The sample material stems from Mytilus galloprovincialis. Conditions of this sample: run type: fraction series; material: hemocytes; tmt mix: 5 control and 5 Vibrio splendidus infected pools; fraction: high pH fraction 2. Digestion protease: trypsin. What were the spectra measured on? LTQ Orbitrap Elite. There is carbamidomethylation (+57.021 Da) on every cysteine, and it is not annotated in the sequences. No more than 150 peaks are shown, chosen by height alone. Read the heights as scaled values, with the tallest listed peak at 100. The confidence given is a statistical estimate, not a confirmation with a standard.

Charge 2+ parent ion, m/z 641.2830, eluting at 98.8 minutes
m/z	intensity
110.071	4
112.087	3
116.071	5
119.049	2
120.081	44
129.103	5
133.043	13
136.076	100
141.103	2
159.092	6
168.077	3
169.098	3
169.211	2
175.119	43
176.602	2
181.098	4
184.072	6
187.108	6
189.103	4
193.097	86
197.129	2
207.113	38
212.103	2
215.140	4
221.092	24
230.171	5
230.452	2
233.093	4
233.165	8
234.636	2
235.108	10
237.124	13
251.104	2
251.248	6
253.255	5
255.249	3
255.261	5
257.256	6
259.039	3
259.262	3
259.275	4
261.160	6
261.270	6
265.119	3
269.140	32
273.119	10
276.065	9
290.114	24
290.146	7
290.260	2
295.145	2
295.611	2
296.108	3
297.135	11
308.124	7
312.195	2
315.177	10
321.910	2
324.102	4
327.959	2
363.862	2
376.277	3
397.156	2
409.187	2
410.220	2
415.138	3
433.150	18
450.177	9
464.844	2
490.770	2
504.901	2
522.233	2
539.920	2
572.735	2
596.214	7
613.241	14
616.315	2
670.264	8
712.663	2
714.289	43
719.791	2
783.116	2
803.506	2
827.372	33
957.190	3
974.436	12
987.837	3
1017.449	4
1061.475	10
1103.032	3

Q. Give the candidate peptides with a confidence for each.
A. GYSFITYCDR
Assignment confidence: 99%

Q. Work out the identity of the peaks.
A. Imm-R-NH3 = 112.087, Imm-F = 120.081, Imm-C(cam) = 133.043, Imm-Y = 136.076, y(1) = 175.119, a(2) = 193.097, internal IT-H2O = 197.129, internal SF-CO = 207.113, internal IT = 215.140, b(2) = 221.092, internal YS-H2O = 233.093, internal FI-CO = 233.165, internal SF = 235.108, internal TY-CO = 237.124, internal YS = 251.104, internal FI = 261.160, internal TY = 265.119, y(2)-NH3 = 273.119, internal CD = 276.065, b(3)-H2O = 290.114, y(2) = 290.146, internal YC-CO = 296.108, b(3) = 308.124, internal YC = 324.102, y(3)-NH3 = 433.150, y(3) = 450.177, y(8)-H2O 2+ = 522.233, y(4)-NH3 = 596.214, y(4) = 613.241, y(5) = 714.289, y(6) = 827.372, y(7) = 974.436, y(8) = 1061.475

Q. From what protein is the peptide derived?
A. Heterogeneous nuclear ribonucleoprotein R (MGAL_10B033442, A0A8B6EPK5), residues 199 to 208.

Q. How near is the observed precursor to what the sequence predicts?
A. Referenced to the computed m/z of 641.2821, the error is +1.5 ppm.

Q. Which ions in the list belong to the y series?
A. y1, y2, y3, y4, y5, y6, y7 and y8.